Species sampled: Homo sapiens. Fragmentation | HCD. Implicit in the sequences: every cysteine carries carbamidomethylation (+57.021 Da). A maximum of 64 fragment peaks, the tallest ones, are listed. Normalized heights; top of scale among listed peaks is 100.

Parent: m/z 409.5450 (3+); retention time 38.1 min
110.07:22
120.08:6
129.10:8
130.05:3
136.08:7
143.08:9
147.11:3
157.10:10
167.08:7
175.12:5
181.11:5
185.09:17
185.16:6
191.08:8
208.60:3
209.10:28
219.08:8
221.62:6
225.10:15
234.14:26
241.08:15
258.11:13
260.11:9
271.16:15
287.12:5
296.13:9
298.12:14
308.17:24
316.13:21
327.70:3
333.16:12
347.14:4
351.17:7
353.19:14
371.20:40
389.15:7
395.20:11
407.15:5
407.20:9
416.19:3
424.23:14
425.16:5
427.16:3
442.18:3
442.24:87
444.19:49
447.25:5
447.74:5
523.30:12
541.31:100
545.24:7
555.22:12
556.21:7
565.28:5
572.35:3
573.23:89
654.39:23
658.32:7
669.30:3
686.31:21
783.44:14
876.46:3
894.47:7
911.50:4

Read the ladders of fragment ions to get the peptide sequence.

The precursor, m/z 409.5450 with charge state 3+, has neutral mass 1225.613 Da.

y series | from C-terminus | start H2O + H+ (19.018):
y1 147.11: +128.09 = K
y2 234.14: +87.03 = S
y3 371.20: +137.06 = H
y4 442.24: +71.04 = A
y5 541.31: +99.07 = V
y6 654.39: +113.08 = L/I
y7 783.44: +129.05 = E
y8 911.50: +128.06 = Q
Delta mass, final y ion to intact peptide (MH+): 315.12 = a gap, perhaps E + W

b series from the N-terminal end, starting value H+ (1.007):
b2 185.09: +184.08 = a gap, perhaps P + S
b3 316.13: +131.04 = M
b4 444.19: +128.06 = Q
b5 573.23: +129.04 = E
b6 686.31: +113.08 = L/I

What the steps support is [gap 184.08]MQELVAHSK; they leave the rest open. L stands for leucine or isoleucine, which have the same mass.

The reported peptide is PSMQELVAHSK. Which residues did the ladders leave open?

PS weighs 184.085, for the gap of 184.08.
The whole peptide comes to 1225.613 Da, against 1225.613 measured.

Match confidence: 99%
Fragment ions:
- 110.07: Imm-H
- 129.10: y1-H2O
- 147.11: y1
- 157.10: a2
- 167.08: b2-H2O
- 181.11: int(AH-CO)
- 185.09: b2
- 191.08: int(SM-CO)
- 209.10: int(AH)
- 219.08: int(SM)
- 221.62: y4^2+
- 225.10: int(HS)
- 234.14: y2
- 258.11: int(QE)
- 260.11: int(MQ)
- 271.16: y5^2+
- 296.13: int(AHS)
- 298.12: b3-H2O
- 308.17: int(VAH)
- 316.13: b3
- 327.70: y6^2+
- 347.14: int(SMQ)
- 353.19: y3-H2O
- 371.20: y3
- 389.15: int(MQE)
- 395.20: int(VAHS)
- 416.19: a4
- 424.23: y4-H2O
- 427.16: b4-NH3
- 442.24: y4
- 444.19: b4
- 447.25: y8-H2O^2+
- 447.74: y8-NH3^2+
- 523.30: y5-H2O
- 541.31: y5
- 545.24: a5
- 555.22: b5-H2O
- 556.21: b5-NH3
- 565.28: y10^2+
- 573.23: b5
- 654.39: y6
- 658.32: a6
- 669.30: b6-NH3
- 686.31: b6
- 783.44: y7
- 894.47: y8-NH3
- 911.50: y8